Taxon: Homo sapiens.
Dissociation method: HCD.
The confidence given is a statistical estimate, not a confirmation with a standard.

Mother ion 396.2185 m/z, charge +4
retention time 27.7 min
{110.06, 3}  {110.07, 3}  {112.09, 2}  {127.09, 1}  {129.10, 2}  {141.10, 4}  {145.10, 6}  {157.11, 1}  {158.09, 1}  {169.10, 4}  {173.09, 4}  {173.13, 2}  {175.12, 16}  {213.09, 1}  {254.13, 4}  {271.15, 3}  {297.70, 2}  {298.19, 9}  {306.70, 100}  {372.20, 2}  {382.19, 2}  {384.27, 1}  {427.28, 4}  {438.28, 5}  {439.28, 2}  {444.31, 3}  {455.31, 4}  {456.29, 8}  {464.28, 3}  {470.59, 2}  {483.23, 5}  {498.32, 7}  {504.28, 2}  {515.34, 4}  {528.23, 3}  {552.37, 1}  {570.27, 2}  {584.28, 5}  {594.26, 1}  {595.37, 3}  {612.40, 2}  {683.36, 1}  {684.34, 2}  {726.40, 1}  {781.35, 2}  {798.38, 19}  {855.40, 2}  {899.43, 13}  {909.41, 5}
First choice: ATN[+0.9840]RPNSIDPALRR
Conf.: low, 60%
Not ruled out: ATNRPN[+0.9840]SIDPALRR, low, 40%
The doubt is over which residue is modified.
Precursor neutral mass: 1580.845 Da
Peak identities (top candidate):
m/z 112.09: imm R-NH3
m/z 141.10: internal-PA-CO
m/z 145.10: a2+
m/z 157.11: y1-H2O+
m/z 158.09: y1-NH3+
m/z 169.10: internal-PA
m/z 173.09: b2+
m/z 175.12: y1+
m/z 213.09: internal-DP
m/z 298.19: y5-NH3++
m/z 306.70: y5++
m/z 427.28: y3-NH3+
m/z 438.28: internal-PALR
m/z 444.31: y3+
m/z 464.28: y8++
m/z 470.59: y12+++
m/z 483.23: internal-N[+0.9840]RPN
m/z 498.32: y4-NH3+
m/z 504.28: y13+++
m/z 515.34: y4+
m/z 595.37: y5-NH3+
m/z 612.40: y5+